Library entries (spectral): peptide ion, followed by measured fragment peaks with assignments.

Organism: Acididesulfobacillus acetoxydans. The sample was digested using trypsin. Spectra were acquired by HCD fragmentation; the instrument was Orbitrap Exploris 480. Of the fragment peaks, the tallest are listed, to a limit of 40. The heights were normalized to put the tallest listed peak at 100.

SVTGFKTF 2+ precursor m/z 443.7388
104.054 3
110.072 3
114.092 4
120.081 17 imm(F)
129.103 52
129.115 3
136.076 8
143.119 4
159.078 2 int TG
159.096 4
159.114 100 a2
166.087 7 y1
175.121 6
187.108 23 b2
187.145 7
201.123 2 int VT
255.141 2
276.171 12 int FK
306.146 6 int TGF
331.212 3
333.195 3 int GFK
350.690 3 y6++
377.221 2 y3-H2O
395.231 8 y3
416.233 2
434.242 11 int TGFK
434.737 2 prec-H2O++
435.238 5
474.239 2 b5-H2O
487.296 2
499.275 4
517.280 2
518.289 2
535.290 15
542.300 5 y4
599.318 9 y5
671.423 4
682.361 2 y6-H2O
689.395 3
700.369 25 y6
Posterior probability: 0.99

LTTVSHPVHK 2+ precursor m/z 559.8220
129.103 100 y1-H2O
130.087 23 y1-NH3
147.114 45 y1
175.120 67
186.126 16
187.145 20 a2
214.120 27
215.141 12 b2
244.132 13
275.209 32
284.173 13 y2
298.179 13 b3-H2O
388.715 18
414.238 13
430.190 30
443.754 14 y8-H2O++
444.232 12
452.760 20 y8++
453.243 15
480.294 36 y4
501.750 14
503.280 27 y9++
508.273 16
510.257 45
511.301 16
515.744 14
542.345 56
543.330 73
550.792 19
551.285 30
582.335 25
704.389 32 y6
776.418 29
803.465 23 y7
859.387 19
877.459 14
904.504 40 y8
905.475 36
972.503 15
1019.513 12
Posterior probability: 0.99

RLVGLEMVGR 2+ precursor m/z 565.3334
104.053 9 imm(M)
120.081 9
129.103 32
143.119 18
157.110 10 y1-H2O
171.114 9
175.120 34 y1
199.182 56
215.114 9 y2-NH3
225.172 8
227.177 12
243.135 8
286.141 15
462.249 13 y4
556.819 100 prec-NH3++
562.333 38
668.414 23 b6
675.418 27
677.694 12
678.029 14
678.360 9
679.899 16
744.420 16
761.402 13 y7
799.454 20 b7
800.445 15
808.943 34
813.444 8
860.474 17 y8
864.465 9
864.961 14
873.466 57
898.515 14 b8
955.538 12 b9
958.516 13
973.557 26 y9
974.547 10
1016.023 8
1016.534 12
1070.613 12
Posterior probability: 0.99

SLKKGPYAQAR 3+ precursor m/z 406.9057
129.103 52
147.114 8
157.134 7
173.129 100 a2
175.120 11 y1
185.166 16
201.124 8 b2
213.161 6
227.103 10
236.643 7
237.144 7
246.155 9 y2
246.184 10
257.199 7 int KK
353.192 5 y6++
356.717 5
357.213 7
373.734 19
374.219 25 y3
377.895 9 y10+++
378.230 11 y10+++ isotope
385.211 8
401.234 7 prec-NH3+++
445.255 56 y4
445.749 25 y8++
472.280 19
501.283 7 y9-NH3++
509.796 68 y9++
528.296 6
574.337 12
598.334 7
599.336 18
608.318 26 y5
628.269 7
645.381 5
705.371 10 y6
712.420 7
713.422 7
762.395 49 y7
890.487 13 y8
Posterior probability: 0.99